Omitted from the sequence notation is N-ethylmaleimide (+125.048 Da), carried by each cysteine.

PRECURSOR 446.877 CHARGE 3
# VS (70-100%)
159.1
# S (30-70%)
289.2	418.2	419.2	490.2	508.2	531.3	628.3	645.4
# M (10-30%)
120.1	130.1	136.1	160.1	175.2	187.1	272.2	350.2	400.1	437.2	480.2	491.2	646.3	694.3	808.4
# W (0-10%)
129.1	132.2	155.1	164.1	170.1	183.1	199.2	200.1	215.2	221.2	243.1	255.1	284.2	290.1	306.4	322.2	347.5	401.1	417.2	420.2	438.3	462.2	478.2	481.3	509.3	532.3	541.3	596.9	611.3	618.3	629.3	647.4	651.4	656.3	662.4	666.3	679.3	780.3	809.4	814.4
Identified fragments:
| m/z | ion |
|---|---|
| 175.2 | y1 |
| 289.2 | y2 |
| 418.2 | y3 |
| 531.3 | y4 |
| 645.4 | y5 |
| 164.1 | b1 |
| 221.2 | b2 |
| 350.2 | b3 |
| 437.2 | b4 |
| 508.2 | b5 |
| 694.3 | b6 |
| 808.4 | b7 |
| 272.2 | y2-NH3 |
| 400.1 | y3-H2O |
| 814.4 | y6-NH3 |
| 490.2 | b5-H2O |
| 136.1 | a1 |
| 322.2 | a3 |
| 159.1 | immonium W |
| 438.3 | b4 iso1 |
| 491.2 | b5-H2O iso1 |
| 509.3 | b5 iso1 |
| 532.3 | y4 iso1 |
| 646.3 | y5 iso1 |
| 809.4 | b7 iso1 |
Ranking:
  (+26.02)-HGESAWNLENR - 90%
Modifications: an acetaldehyde adduct on the N-terminus | Explained intensity: 61%

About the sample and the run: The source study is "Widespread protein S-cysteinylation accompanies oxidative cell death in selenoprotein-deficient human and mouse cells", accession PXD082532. Species listed for the study: Homo sapiens and Mus musculus. The study asks whether disrupting selenocysteine metabolism upstream of GPX4 drives oxidative cell death, measuring protein S-cysteinylation. PSTK-knockout human HT-1080 cells and Txnrd1-knockout mouse Pfa1 cells were treated with or without buthionine sulfoximine to deplete glutathione, in the presence of liproxstatin-1, and cysteinylated, NEM-capped and unmodified cysteines were quantified in the same run. Experimental condition: extract: in-gel tryptic digest. The enzyme used for digestion was trypsin. These are HCD spectra acquired on Orbitrap Fusion Lumos. Low-resolution MS/MS; allow 0.5 m/z on fragment masses.